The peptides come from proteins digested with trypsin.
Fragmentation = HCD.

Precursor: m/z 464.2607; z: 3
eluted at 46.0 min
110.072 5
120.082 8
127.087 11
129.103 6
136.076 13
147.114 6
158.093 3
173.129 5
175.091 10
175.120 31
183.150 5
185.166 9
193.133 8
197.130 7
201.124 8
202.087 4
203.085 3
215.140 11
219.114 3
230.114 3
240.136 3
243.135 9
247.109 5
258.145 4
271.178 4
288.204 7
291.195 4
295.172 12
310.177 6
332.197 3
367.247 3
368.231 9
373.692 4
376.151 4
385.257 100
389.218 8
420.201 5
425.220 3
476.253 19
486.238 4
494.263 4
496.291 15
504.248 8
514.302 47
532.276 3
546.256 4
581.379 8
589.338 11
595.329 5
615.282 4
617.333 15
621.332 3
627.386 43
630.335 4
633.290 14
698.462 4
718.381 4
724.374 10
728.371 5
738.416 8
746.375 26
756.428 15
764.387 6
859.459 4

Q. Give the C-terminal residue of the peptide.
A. R, arginine.

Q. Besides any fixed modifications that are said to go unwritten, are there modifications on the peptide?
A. No modifications to list.

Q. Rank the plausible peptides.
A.
1. ISGLTYEIEPIR (99%)

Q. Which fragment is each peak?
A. Y immonium 136.076; y1-NH3 158.093; a2 173.129; y1 175.120; y3++ 193.133; int LT-H2O 197.130; b2 201.124; int LT 215.140; b3-H2O 240.136; int EI 243.135; b3 258.145; y2-NH3 271.178; y2 288.204; y3-H2O 367.247; y3-NH3 368.231; y3 385.257; y4-H2O 496.291; y4 514.302; b6-H2O 617.333; y5 627.386; y11-H2O++ 630.335; y6-H2O 738.416; b7-H2O 746.375; y6 756.428; b7 764.387; b8-H2O 859.459

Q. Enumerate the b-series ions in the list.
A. b2, b3 and b7.

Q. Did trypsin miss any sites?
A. No, none.

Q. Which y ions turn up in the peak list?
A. y1, y2, y3, y4, y5 and y6.

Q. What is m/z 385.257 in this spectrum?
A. m/z 385.257 = y3; the last 3 residues (PIR), charge 1+.